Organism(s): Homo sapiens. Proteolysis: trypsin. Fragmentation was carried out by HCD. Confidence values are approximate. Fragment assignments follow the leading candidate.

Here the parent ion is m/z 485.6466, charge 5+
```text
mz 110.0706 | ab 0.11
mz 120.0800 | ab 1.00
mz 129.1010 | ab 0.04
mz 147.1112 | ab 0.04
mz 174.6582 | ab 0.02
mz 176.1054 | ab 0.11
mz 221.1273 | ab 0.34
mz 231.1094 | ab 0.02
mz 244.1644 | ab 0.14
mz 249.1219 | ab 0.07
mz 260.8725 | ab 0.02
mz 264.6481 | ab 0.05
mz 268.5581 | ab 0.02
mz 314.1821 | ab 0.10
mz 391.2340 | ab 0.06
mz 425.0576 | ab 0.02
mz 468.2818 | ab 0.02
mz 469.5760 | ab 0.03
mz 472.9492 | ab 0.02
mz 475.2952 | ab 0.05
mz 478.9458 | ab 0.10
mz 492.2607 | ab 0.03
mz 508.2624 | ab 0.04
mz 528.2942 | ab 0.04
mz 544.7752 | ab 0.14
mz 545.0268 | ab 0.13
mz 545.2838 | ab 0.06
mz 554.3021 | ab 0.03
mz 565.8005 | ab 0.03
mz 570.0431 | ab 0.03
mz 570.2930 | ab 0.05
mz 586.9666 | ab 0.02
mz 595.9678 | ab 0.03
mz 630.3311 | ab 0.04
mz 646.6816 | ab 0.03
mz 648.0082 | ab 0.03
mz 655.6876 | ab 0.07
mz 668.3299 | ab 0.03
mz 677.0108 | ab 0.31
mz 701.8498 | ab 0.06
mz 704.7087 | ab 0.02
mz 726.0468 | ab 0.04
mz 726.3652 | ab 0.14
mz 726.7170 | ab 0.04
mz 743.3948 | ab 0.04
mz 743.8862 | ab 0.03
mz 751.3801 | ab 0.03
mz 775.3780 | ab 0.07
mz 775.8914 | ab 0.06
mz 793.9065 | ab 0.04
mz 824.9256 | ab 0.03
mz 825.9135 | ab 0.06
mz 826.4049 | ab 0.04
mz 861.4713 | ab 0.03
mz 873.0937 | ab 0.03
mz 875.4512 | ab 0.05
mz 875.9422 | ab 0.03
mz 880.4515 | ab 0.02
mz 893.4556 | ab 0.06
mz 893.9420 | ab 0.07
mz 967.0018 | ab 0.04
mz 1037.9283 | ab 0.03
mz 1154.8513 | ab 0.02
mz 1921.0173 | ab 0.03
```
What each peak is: y1 147.1112, y2 244.1644, y3 391.2340, y4 528.2942, y4++ 264.6481, y5++ 314.1821, y13++ 743.8862, y17+++ 648.0082, y18+++ 677.0108, y19+++ 726.0468, b2 249.1219, y1-H2O 129.1010, y8-H2O 880.4515, b2-H2O 231.1094, a2 221.1273, H immonium 110.0706, F immonium 120.0800
Peptide: FTFSGRELVGREM[+15.9949]GVDVHFPK (strong)
Precursor error: -3.7 ppm; Cleavages seen: 9 of 20; Taxon: Homo sapiens; Stretches of unproven order: F1-T2, G5-L8, V9-D16